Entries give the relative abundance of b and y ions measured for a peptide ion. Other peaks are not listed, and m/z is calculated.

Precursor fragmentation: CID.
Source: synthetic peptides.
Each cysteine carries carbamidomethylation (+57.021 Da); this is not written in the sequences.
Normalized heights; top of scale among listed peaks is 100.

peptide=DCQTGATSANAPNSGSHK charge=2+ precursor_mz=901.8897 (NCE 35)
276.0649 4 b(2)
371.2037 3 y(3)
404.1234 2 b(3)
428.2252 5 y(4)
456.2201 3 y(9)++
505.1711 5 b(4)
515.2573 5 y(5)
629.3002 3 y(6)
633.2297 11 b(6)
700.3317 7 y(15)++
726.3529 100 y(7)
734.2774 10 b(7)
797.3900 48 y(8)
821.3094 9 b(8)
828.8370 4 b(17)++
844.3763 49 y(17)++
911.4330 23 y(9)
982.4701 25 y(10)
1006.3895 9 b(10)
1069.5021 43 y(11)
1077.4265 31 b(11)
1170.5498 50 y(12)
1241.5869 16 y(13)
1298.6084 32 y(14)
1399.6560 24 y(15)
1432.5758 1 b(15)
1519.6078 3 b(16)
1527.7146 1 y(16)
1656.6667 2 b(17)

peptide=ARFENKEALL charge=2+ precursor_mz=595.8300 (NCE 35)
228.1455 14 b(2)
245.1860 9 y(2)
287.1840 1 y(5)++
373.7008 13 b(6)++
375.2139 5 b(3)
438.2221 26 b(7)++
445.2657 3 y(4)
473.7407 29 b(8)++
482.2609 2 y(8)++
504.2565 36 b(4)
530.2827 100 b(9)++
560.3115 11 y(9)++
573.3607 17 y(5)
618.2994 40 b(5)
687.4036 9 y(6)
746.3944 30 b(6)
816.4462 2 y(7)
875.4370 25 b(7)
946.4741 19 b(8)
963.5146 4 y(8)
1059.5582 2 b(9)

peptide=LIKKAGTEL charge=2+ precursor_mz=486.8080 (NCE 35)
227.1754 15 b(2)
242.1863 1 b(4)++
355.2704 2 b(3)
356.7394 3 b(7)++
373.7240 35 y(7)++
421.2607 15 b(8)++
430.2660 43 y(8)++
554.4025 3 b(5)
611.4239 2 b(6)
618.3457 27 y(6)
712.4716 5 b(7)
746.4407 100 y(7)
841.5142 3 b(8)
859.5247 6 y(8)

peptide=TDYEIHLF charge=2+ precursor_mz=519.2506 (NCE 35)
166.0863 3 y(1)
217.0819 25 b(2)
279.1703 4 y(2)
380.1452 8 b(3)
411.2133 11 y(6)++
416.2292 20 y(3)
436.7111 4 b(7)++
468.7267 9 y(7)++
509.1878 18 b(4)
529.3133 17 y(4)
622.2719 10 b(5)
658.3559 27 y(5)
759.3308 6 b(6)
821.4192 100 y(6)
872.4149 7 b(7)
936.4462 4 y(7)

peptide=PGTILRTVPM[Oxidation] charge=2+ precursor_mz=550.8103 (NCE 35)
166.0532 4 y(1)
256.1292 3 b(3)
263.1060 76 y(2)
362.1744 2 y(3)
369.2133 3 b(4)
419.7609 2 b(8)++
468.2873 12 b(9)++
482.2973 3 b(5)
619.3232 9 y(5)
638.3984 3 b(6)
732.4073 15 y(6)
739.4461 3 b(7)
838.5145 100 b(8)
845.4913 4 y(7)
946.5390 4 y(8)
1003.5605 2 y(9)

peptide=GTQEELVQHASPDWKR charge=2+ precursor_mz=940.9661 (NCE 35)
303.2139 1 y(2)
416.1776 2 b(4)
489.2932 75 y(3)
498.7541 2 y(8)++
511.7487 2 b(9)++
545.2202 6 b(5)
562.7834 1 y(9)++
604.3202 7 y(4)
612.3176 4 y(10)++
639.3097 1 b(12)++
658.3043 11 b(6)
668.8597 6 y(11)++
696.8231 2 b(13)++
701.3729 74 y(5)
733.3810 12 y(12)++
757.3727 20 b(7)
788.4050 100 y(6)
789.8628 46 b(14)++
797.9023 12 y(13)++
853.9103 15 b(15)++
859.4421 77 y(7)
861.9315 10 y(14)++
885.4312 7 b(8)
912.4554 5 y(15)++
996.5010 94 y(8)
1022.4902 36 b(9)
1093.5272 74 b(10)
1124.5596 65 y(9)
1180.5593 56 b(11)
1223.6279 36 y(10)
1277.6121 1 b(12)
1336.7120 17 y(11)
1392.6390 56 b(13)
1465.7546 5 y(12)
1578.7183 6 b(14)
1594.7972 2 y(13)
1706.8132 28 b(15)